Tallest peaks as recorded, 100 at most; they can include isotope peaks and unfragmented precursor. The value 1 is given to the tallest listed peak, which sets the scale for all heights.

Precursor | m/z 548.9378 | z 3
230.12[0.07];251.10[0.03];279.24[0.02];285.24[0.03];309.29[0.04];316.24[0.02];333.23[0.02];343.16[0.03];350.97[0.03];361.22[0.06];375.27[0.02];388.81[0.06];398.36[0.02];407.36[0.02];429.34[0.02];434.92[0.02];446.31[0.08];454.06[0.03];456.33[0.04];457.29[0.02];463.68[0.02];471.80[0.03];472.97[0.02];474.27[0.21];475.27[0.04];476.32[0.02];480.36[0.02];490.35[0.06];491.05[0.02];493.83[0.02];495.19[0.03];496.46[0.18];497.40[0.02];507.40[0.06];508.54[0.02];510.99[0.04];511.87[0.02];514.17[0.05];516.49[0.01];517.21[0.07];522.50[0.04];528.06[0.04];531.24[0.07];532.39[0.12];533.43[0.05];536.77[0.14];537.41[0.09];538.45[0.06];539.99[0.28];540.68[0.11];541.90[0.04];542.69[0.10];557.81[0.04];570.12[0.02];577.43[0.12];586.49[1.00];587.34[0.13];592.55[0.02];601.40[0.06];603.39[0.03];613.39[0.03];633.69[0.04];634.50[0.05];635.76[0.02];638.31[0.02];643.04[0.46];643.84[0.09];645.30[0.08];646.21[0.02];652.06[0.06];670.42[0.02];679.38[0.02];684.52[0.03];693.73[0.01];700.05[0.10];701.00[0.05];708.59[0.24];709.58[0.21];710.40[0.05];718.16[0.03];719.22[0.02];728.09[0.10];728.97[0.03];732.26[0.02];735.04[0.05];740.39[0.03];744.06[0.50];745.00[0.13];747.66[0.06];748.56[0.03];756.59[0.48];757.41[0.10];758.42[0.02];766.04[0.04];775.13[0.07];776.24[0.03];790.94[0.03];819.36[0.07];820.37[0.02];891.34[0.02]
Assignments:
  375.27 y3 +LSR
  446.31 y4 +A
  684.52 y6 +HT
  586.49 y11++
  643.04 y12++ +L
  708.59 y13++ +M
  744.06 y14++ +A
  496.46 y14+++
  230.12 b3 +SAA
  361.22 b4 +M
  474.27 b5 +L
  531.24 b6 +G
  577.43 y11-H2O++
  540.68 b11-H2O++
  475.27 b5 M+1
ID: SAAMLGTAEEHTALSR - firm
Monoisotopic mass: 1643.7937 Da | Error: -1.3 ppm | Intensity explained: 42% | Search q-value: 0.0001 | Order not fixed by the main ion series: S1-A2, T7-E10, H11-T12, L14-R16

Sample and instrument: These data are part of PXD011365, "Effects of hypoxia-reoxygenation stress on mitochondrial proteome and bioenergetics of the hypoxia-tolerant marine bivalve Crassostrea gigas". This sample is of Magallana gigas origin. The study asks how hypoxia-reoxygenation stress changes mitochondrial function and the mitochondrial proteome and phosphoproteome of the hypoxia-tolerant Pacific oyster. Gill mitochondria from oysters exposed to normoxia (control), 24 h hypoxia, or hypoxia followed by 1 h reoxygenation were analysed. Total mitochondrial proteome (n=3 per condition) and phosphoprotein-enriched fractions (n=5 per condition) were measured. The sample: material: gill mitochondria; extract: phosphoprotein-enriched mitochondrial proteins. Digestion enzyme: trypsin. Fragment tolerance: 0.5 m/z.